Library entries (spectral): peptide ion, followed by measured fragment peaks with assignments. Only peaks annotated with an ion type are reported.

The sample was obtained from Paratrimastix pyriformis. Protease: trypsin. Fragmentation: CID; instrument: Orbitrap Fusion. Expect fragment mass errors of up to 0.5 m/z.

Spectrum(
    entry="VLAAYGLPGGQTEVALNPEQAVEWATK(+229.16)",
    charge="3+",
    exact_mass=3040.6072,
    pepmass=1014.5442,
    mz_array=np.array([376.31,477.25,548.26,575.23,688.42,714.36,734.58,893.16,962.68,1040.63,1161.85,1162.74,1178.08,1257.85,1283.51,1334.08,1344.52,1387.89,1388.83,1540.94,1654.96]),
    intensity_array=np.array([301,264,328,160,408,203,231,148,197,621,687,215,1000,130,167,477,154,228,128,239,219]),
    label=["y1","y2","y3","b6","b7","b15(2+)","y4","y14(2+)","y6","b21(2+)","y8","y8 13C","y20(2+)","b13","b25(2+)","b26(2+)","y23(2+)","y10","y10 13C","b16","b17"]
)
Estimated probability: 99%

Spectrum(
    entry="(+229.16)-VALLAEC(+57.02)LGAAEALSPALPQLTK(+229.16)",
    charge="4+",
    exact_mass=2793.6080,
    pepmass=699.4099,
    mz_array=np.array([376.41,408.20,477.52,549.12,578.91,590.42,591.33,592.57,626.51,649.03,684.52,714.56,750.23,784.68,806.78,815.56,816.57,840.94,990.83,1227.81]),
    intensity_array=np.array([164,192,238,1000,118,102,26,757,45,420,208,231,754,93,644,100,34,85,261,34]),
    label=["y1","y5(2+)","y2","y8(2+)","b9(2+)","y3","y3 13C","y9(2+)","b4","y10(2+)","y11(2+)","b12(2+)","b13(2+)","y13(2+)","b14(2+)","y5","y5 13C","b15-H2O(2+)","b18(2+)","b10"]
)
Estimated probability: 99%